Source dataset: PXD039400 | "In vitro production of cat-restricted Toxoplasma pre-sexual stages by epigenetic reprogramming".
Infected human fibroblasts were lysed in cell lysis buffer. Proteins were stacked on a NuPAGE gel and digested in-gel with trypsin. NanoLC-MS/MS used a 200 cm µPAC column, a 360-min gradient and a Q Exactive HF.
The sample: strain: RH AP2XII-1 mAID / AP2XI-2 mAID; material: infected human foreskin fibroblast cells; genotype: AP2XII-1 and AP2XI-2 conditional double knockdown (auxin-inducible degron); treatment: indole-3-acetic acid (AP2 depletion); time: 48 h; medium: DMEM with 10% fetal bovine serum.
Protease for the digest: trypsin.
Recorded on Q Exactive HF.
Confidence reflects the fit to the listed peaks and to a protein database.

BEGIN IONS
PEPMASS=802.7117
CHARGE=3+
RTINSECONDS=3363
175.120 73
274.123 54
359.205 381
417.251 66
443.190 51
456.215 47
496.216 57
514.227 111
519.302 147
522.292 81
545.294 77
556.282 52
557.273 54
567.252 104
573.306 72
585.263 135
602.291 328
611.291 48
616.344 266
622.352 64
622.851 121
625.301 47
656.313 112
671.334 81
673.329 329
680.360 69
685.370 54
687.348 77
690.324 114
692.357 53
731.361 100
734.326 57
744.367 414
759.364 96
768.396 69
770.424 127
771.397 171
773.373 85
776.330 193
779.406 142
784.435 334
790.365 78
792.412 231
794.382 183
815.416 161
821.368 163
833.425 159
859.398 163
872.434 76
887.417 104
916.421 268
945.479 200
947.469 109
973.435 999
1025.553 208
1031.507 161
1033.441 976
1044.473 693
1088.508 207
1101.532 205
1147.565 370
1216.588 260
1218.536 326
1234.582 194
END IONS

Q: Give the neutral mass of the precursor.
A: 2405.113 Da, i.e. (m/z − 1.00728) × 3.

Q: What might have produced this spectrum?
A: AMAALPHPSAAESQAGGDAAGADPSR
Chance of being right: 99%
Other possibilities: none

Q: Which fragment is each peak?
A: 175.120 = y1, 274.123 = b3, 359.205 = y3, 514.227 = y12-17(2+), 585.263 = y6-17, 602.291 = y6, 673.329 = y7, 692.357 = b7, 744.367 = y8, 771.397 = b8-18, 859.398 = y9, 916.421 = y10, 973.435 = y11, 1044.473 = y12, 1147.565 = b12, 1216.588 = b13-18, 1234.582 = b13

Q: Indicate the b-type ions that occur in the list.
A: b3, b7, b12 and b13.

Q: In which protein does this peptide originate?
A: Putative splicing factor 3b, subunit 3 (BN1205_024620, B9PGZ9, Toxoplasma gondii), residues 787 to 812.